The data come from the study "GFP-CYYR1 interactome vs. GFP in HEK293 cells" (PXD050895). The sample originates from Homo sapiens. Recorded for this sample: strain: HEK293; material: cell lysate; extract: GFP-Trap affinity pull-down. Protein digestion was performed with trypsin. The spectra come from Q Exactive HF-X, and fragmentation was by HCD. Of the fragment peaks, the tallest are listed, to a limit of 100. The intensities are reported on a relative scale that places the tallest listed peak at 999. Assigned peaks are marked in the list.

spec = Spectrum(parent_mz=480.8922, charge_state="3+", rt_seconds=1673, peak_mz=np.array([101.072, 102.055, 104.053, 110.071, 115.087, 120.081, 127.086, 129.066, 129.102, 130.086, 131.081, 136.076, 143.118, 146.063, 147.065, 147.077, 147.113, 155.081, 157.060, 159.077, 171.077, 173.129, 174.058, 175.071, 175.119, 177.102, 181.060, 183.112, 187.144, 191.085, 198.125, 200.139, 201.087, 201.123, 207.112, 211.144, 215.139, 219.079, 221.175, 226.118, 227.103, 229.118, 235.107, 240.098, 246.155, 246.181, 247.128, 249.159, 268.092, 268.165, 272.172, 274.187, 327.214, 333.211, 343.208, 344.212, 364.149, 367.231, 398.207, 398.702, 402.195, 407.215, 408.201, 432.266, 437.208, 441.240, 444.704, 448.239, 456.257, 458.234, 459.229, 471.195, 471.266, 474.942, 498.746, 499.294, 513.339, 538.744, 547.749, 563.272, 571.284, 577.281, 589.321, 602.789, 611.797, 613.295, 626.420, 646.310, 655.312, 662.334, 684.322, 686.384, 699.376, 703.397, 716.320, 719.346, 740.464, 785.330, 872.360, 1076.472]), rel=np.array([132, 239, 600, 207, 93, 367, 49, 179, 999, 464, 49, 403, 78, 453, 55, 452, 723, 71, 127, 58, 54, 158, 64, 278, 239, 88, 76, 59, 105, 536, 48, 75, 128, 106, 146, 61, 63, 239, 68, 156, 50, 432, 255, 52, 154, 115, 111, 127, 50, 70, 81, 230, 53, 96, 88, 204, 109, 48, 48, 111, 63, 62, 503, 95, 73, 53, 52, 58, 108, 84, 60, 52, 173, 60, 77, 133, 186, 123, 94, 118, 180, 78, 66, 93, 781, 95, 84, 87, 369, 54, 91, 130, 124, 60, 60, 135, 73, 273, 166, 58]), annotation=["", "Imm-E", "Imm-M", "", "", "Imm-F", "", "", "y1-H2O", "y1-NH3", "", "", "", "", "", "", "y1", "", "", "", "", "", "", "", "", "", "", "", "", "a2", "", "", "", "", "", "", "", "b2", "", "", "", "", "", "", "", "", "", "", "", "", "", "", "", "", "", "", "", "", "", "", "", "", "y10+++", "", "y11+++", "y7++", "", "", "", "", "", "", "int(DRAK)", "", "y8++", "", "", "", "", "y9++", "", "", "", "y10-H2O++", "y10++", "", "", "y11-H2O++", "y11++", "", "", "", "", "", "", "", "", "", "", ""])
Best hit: MSPEDRAKCFEK
Probability: 99%
Mods: none
Calculated mass: 1439.6537 Da
Precursor error: +0.7 ppm
Intensity explained: 40%
Bonds covered: 6 of 11
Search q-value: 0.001
Species: Homo sapiens
Neutral mass: 1439.655 Da
Residues whose order the peaks leave open: R6-E11
Apparently also in the isolation window: RAVEDKNIGPLVK/3 at m/z 480.28, with y2 246.181, b3 327.214, b4 456.257, y5 513.339, b5 571.284, y6 626.420, b6 699.376, y7 740.464